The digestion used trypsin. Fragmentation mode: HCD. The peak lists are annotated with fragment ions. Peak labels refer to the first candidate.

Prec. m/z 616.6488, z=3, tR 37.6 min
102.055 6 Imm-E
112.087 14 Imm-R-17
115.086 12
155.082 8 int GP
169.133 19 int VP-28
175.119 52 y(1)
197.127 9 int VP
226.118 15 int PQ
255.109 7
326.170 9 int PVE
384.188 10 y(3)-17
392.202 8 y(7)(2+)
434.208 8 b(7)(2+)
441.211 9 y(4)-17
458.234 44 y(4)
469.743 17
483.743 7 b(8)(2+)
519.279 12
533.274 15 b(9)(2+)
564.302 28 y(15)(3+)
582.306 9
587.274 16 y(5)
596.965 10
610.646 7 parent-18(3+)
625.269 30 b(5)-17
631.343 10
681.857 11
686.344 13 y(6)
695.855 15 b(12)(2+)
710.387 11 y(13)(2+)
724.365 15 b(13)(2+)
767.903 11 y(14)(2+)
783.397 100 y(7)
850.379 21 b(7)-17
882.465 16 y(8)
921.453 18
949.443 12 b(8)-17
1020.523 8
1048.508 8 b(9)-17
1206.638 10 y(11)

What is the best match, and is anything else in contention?
(+42.01)-DRDGRPQVVPVEGPER, high, 99%